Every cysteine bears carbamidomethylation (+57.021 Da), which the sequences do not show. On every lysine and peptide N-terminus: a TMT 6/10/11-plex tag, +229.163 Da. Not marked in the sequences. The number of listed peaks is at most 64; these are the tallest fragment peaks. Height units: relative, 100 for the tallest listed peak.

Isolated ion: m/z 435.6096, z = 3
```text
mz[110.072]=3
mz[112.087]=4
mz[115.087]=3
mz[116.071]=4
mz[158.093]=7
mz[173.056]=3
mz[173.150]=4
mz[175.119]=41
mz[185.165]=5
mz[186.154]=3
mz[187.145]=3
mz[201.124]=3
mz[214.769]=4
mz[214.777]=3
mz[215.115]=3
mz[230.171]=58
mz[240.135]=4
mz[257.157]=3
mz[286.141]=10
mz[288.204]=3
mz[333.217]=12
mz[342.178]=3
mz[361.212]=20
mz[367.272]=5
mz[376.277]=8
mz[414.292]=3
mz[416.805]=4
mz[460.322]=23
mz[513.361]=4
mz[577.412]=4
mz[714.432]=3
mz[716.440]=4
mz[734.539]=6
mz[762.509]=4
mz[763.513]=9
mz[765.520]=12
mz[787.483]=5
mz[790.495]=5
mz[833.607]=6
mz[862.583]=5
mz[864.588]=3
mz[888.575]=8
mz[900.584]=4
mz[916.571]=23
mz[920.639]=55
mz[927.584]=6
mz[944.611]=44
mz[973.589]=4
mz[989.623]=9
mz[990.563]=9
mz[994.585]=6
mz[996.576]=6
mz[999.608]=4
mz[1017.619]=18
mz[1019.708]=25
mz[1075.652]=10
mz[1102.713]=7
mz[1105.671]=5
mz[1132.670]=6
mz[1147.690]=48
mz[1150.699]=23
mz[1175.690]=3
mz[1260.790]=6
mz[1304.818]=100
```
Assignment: MPTKTLR
How sure: 0.90
Alternatives: none found
Formula: C52[13C]8H107N13[15N]2O14S; Monoisotopic mass: 1303.8052 Da; Precursor mass error: +1.4 ppm; Share of listed intensity explained: 48%; Cleavages seen: 4 of 6; Source protein: Small ribosomal subunit protein uS10 (RPS20, P60866); Protein positions: 56-62; Organism: Homo sapiens; Precursor neutral mass: 1303.807 Da; Residues whose order the peaks leave open: P2-K4
Assigned peaks: 175.12 = y1, 288.20 = y2, 944.61 = y6, 361.21 = b1, 916.57 = b4, 1017.62 = b5, 158.09 = y1-NH3, 927.58 = y6-NH3, 999.61 = b5-H2O, 333.22 = a1, 888.58 = a4, 989.62 = a5, 1304.82 = p, 112.09 = R-NH3 immonium, 230.17 = intact tag

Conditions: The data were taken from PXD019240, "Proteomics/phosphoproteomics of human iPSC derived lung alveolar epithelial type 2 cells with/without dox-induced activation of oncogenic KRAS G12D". Material from Homo sapiens was analysed. The sample: strain: iPSC line with NKX2-1 GFP and SFTPC tdTomato reporters; material: iPSC-derived alveolar epithelial type 2 cells; genotype: doxycycline-inducible KRAS G12D in AAVS1; extract: whole proteome; tmt mix: doxycycline vs vehicle. The proteins were cleaved with trypsin. Which instrument? Q Exactive HF-X. The peak lists were processed by MaxQuant, which moves fragments of known charge to their 1+ m/z.